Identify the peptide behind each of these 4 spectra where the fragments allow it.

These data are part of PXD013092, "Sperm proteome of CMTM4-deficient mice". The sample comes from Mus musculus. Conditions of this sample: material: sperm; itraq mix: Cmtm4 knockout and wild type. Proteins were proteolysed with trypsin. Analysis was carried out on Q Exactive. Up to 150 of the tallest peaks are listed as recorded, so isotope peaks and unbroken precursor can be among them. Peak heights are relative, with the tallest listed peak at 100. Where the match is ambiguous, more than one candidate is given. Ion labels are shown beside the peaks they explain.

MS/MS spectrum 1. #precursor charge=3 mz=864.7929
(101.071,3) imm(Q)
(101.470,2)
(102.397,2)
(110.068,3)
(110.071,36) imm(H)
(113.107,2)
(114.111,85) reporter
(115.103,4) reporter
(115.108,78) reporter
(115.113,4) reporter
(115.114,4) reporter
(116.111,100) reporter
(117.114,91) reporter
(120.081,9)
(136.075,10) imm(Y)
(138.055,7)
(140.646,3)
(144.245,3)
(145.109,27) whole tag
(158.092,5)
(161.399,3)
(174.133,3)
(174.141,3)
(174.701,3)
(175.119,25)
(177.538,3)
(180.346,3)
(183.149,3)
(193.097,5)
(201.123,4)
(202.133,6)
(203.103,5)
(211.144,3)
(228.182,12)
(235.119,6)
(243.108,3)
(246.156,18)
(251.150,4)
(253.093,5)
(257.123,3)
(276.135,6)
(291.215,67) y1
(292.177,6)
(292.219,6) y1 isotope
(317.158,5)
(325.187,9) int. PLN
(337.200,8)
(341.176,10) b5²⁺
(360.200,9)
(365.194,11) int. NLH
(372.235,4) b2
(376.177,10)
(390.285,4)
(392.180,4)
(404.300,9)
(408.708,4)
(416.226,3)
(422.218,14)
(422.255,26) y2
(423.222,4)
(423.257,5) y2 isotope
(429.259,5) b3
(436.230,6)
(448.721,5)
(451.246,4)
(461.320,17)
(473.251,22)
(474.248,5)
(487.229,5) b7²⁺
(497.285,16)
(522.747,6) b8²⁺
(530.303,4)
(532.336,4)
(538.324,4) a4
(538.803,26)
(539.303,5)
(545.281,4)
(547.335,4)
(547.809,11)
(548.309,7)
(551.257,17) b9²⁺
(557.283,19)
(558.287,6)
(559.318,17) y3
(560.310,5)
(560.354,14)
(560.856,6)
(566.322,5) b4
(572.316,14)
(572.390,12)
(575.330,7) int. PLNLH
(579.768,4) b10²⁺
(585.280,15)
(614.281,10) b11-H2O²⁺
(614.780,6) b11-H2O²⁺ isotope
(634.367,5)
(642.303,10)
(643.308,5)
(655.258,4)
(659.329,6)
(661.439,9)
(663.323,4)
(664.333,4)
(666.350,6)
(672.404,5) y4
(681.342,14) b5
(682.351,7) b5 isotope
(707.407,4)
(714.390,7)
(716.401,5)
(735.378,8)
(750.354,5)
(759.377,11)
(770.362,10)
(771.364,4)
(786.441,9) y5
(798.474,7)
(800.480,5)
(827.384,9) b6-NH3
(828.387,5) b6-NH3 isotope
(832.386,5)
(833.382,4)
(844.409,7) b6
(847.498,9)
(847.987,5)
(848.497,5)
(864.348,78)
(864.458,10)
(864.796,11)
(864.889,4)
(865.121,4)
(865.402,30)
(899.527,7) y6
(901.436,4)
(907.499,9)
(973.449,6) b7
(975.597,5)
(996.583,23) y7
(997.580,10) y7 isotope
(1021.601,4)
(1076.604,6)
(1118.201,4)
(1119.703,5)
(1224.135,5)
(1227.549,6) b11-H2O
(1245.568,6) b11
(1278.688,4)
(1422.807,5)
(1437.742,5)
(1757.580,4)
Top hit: [+144.1021]-VQGHDYEAGGSVIHPLNLHMK[+144.1021] via the M+2 peak
Est. probability: 0.99
Elemental formula: C109[13C]6H180N32[15N]2O32S | Calculated monoisotopic mass: 2589.3366 Da | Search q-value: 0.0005 | Precursor neutral mass: 2591.357 Da (M+2 peak)

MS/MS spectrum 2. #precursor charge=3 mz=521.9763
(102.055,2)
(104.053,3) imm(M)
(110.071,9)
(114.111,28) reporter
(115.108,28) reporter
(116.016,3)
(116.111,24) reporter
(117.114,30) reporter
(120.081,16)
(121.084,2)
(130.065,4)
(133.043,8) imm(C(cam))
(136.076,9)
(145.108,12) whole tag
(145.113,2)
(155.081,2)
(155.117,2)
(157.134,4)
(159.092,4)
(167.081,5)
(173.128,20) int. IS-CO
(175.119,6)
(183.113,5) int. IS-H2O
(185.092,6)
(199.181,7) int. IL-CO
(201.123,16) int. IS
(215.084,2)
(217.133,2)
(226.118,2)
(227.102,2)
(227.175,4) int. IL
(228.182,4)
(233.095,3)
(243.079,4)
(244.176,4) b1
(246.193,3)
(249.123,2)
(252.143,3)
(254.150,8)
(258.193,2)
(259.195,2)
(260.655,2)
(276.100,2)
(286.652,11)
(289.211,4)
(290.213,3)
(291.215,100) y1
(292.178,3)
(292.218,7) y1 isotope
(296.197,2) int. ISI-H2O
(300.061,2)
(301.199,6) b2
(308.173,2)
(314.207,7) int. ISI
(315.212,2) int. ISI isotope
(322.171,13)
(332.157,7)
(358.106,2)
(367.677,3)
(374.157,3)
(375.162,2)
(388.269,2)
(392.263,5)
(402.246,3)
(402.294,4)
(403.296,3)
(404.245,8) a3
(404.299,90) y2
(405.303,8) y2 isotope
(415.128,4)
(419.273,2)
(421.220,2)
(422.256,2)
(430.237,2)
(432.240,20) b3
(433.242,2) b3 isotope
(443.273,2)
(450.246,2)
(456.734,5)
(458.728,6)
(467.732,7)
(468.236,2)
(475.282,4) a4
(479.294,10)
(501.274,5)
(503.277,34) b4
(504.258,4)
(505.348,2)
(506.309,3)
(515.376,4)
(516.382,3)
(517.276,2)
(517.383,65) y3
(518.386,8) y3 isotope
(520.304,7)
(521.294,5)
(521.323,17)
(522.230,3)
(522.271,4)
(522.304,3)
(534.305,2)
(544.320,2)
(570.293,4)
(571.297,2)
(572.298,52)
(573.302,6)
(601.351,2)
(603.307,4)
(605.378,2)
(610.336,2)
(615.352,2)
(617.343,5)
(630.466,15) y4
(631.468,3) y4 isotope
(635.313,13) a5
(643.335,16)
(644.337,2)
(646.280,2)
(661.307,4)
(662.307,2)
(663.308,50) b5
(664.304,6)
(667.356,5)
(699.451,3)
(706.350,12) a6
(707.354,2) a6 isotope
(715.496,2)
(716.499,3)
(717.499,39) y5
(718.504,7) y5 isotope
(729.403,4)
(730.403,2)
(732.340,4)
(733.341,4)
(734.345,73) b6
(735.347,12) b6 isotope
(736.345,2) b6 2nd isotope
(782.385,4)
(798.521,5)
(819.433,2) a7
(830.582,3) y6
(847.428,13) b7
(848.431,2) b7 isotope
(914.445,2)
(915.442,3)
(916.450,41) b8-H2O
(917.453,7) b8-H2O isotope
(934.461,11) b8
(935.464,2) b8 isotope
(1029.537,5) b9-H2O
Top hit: [+144.1021]-VGMAC[+57.0215]AISILLK[+144.1021]
Est. probability: 0.99
Elemental formula: C64[13C]6H126N16[15N]2O17S2 | Calculated monoisotopic mass: 1562.9132 Da | Error: -3.9 ppm | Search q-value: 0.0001 | Precursor neutral mass: 1562.907 Da

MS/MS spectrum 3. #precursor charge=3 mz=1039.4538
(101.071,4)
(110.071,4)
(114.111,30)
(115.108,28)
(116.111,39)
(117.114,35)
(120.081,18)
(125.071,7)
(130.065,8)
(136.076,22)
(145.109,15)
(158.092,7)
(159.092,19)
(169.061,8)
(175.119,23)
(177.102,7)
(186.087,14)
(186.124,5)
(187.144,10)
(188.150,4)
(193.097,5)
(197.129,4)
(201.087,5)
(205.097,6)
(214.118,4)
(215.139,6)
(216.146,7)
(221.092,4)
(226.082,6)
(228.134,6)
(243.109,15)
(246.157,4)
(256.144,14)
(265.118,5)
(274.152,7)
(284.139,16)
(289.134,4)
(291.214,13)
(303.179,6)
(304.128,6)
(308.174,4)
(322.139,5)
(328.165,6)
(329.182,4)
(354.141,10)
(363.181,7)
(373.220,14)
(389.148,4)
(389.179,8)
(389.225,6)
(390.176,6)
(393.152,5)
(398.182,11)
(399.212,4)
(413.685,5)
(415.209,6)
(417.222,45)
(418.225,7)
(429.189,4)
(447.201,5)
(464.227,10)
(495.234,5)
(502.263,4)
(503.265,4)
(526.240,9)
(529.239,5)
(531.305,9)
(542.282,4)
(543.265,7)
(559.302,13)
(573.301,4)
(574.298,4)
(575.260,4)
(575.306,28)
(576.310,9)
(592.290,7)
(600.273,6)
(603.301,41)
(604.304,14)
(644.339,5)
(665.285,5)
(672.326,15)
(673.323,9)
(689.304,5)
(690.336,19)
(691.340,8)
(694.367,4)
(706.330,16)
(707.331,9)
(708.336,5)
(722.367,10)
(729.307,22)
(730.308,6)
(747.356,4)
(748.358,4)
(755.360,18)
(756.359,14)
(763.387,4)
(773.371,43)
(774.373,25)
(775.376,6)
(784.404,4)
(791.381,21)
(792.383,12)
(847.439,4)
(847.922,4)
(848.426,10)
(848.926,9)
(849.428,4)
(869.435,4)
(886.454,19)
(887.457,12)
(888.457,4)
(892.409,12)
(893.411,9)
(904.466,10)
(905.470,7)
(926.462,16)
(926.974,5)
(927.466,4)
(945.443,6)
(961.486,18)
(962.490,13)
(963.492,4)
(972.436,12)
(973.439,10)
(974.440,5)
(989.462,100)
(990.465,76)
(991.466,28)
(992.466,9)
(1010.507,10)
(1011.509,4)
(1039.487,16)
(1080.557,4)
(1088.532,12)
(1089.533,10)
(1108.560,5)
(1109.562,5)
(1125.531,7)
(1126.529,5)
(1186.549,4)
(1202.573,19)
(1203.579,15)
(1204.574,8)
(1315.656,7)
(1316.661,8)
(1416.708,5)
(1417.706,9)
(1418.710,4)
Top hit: unidentified
Precursor neutral mass: 3115.340 Da

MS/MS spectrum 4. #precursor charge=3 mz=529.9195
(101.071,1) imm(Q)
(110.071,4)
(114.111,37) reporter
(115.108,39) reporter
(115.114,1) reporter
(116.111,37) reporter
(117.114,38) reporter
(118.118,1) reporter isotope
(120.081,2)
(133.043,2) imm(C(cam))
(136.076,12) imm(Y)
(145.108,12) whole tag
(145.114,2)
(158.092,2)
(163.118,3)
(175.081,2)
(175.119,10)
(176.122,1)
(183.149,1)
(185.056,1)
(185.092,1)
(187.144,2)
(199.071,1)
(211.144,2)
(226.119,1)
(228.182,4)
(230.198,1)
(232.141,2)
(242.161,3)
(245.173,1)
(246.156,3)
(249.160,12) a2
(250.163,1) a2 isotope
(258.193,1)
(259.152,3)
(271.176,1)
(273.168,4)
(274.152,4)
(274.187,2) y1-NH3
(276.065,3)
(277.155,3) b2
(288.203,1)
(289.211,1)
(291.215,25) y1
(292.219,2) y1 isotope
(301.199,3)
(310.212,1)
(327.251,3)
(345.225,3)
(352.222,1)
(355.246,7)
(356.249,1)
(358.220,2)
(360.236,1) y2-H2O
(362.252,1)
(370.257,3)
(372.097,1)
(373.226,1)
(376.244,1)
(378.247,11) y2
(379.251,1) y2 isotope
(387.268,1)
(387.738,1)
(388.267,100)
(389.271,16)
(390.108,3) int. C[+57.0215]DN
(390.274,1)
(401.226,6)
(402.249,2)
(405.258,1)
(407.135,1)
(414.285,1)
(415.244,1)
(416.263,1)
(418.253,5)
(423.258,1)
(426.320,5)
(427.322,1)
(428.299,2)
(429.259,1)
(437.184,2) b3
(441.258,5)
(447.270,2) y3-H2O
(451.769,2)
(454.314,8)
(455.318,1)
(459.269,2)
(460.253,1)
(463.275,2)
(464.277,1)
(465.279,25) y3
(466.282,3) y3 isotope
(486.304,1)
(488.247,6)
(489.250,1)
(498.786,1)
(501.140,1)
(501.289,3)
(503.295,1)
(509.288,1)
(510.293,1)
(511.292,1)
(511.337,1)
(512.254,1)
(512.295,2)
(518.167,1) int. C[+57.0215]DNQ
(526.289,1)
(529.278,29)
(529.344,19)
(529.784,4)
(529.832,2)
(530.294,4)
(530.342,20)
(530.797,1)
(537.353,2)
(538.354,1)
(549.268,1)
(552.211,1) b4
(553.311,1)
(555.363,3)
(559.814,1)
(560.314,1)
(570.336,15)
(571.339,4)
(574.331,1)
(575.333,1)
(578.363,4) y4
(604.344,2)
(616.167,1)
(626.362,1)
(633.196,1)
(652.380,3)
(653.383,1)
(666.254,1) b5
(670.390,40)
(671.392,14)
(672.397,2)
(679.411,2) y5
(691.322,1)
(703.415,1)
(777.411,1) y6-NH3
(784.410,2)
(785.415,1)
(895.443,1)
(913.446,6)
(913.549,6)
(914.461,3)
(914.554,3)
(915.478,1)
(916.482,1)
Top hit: YIC[+57.0215]DNQDTISSK[+144.1021]
Est. probability: 0.99
Elemental formula: C63[13C]3H106N17[15N]O25S | Calculated monoisotopic mass: 1586.7368 Da | Error: -0.1 ppm | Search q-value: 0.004 | Precursor neutral mass: 1586.737 Da